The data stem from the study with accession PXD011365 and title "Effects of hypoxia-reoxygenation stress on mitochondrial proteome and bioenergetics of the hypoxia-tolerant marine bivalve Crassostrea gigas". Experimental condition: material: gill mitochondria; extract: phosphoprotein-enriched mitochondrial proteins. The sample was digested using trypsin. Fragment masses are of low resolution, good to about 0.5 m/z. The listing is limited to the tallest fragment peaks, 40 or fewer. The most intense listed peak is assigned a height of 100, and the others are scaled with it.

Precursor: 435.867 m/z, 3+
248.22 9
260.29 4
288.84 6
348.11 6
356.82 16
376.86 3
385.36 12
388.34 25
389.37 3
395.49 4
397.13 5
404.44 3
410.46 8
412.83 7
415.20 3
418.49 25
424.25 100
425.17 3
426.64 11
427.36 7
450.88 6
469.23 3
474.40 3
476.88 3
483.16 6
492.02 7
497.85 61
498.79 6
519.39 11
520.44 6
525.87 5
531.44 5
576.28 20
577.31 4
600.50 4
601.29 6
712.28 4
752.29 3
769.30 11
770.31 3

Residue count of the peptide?
11 residues.

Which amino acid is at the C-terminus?
R (arginine).

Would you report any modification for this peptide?
Nope.

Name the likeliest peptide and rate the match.
- EDNKDQGMNVR, 0.99

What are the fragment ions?
288.84 [y5(2+)], 356.82 [b6-H2O(2+)], 385.36 [b7-H2O(2+)], 388.34 [y3], 389.37 [y3 isotope], 410.46 [y7(2+)], 474.40 [y8(2+)], 519.39 [y4], 531.44 [y9(2+)], 576.28 [y5], 577.31 [y5 isotope], 769.30 [b7-H2O], 770.31 [b7-H2O isotope]

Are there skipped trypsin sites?
1, after K4.

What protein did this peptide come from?
ENTH domain-containing protein (A0A8W8LTC0), residues 114 to 124; number of other genes with the same peptide: 1.

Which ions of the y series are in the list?
y3, y4, y5, y7, y8 and y9.

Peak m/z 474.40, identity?
m/z 474.40 is due to y8(2+), that is, the last 8 residues (KDQGMNVR), charge 2+.